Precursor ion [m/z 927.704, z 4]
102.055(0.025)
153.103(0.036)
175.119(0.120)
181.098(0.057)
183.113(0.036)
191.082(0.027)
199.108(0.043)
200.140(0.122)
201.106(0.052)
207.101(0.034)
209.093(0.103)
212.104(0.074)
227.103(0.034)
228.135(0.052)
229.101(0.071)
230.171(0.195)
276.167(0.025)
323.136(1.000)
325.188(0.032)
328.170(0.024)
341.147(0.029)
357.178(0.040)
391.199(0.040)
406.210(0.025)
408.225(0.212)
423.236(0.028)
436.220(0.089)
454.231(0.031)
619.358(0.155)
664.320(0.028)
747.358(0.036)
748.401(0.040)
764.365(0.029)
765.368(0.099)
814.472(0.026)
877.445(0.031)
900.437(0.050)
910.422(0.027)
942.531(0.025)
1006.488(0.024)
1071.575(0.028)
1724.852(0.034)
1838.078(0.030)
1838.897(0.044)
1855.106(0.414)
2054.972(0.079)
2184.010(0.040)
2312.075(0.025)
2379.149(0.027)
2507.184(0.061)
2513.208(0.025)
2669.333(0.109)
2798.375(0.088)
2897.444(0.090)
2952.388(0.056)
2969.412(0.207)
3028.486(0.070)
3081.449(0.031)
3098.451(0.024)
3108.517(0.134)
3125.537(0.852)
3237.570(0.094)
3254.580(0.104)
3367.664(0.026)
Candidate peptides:
1. EPNLEPMVEK(+229.16)QESENSC(+57.02)NK(+229.16)EEEPVFTR (99%)
PTMs: a TMT 6/10/11-plex tag on K10, carbamidomethylation on C17 and a TMT 6/10/11-plex tag on K19
Chemical formula: C151[13C]8H253N39[15N]2O56S2
Calculated monoisotopic mass: 3706.7860 Da
Cleavages seen: 20 of 26
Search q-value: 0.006
Protein match: Protein PRRC2C (PRRC2C, Q9Y520)
Taxon: Homo sapiens
Measured neutral mass: 3706.787 Da
Peaks accounted for: {"175.119": "y1", "276.167": "y2", "423.236": "y3", "619.358": "y5", "748.401": "y6", "877.445": "y7", "1006.488": "y8", "1724.852": "y12", "1838.897": "y13", "2054.972": "y15", "2184.010": "y16", "2312.075": "y17", "2669.333": "y18", "2798.375": "y19", "2897.444": "y20", "3028.486": "y21", "3125.537": "y22", "3254.580": "y23", "3367.664": "y24", "227.103": "b2", "341.147": "b3", "454.231": "b4", "406.210": "y3-NH3", "3108.517": "y22-NH3", "3237.570": "y23-NH3", "209.093": "b2-H2O", "323.136": "b3-H2O", "436.220": "b4-H2O", "102.055": "a1", "199.108": "a2", "200.140": "int(NL-CO)", "201.106": "int(PM-CO)", "212.104": "int(PN)", "228.135": "int(NL)", "229.101": "int(PM)", "325.188": "int(PNL)", "328.170": "int(PMV)", "357.178": "int(NLE)", "814.472": "int(PMVEK(+229.16))", "942.531": "int(PMVEK(+229.16)Q)", "230.171": "tag ion"}

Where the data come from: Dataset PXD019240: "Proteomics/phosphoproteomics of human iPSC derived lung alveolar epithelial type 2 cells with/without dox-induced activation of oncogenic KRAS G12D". The sample was obtained from Homo sapiens. Sample details: strain: iPSC line with NKX2-1 GFP and SFTPC tdTomato reporters; material: iPSC-derived alveolar epithelial type 2 cells; genotype: doxycycline-inducible KRAS G12D in AAVS1; extract: whole proteome; tmt mix: doxycycline vs vehicle. The proteins underwent trypsin digestion. Tandem mass spectra were obtained on Q Exactive HF-X. Processing: isotope clusters collapsed and converted to charge 1; other peaks left as measured.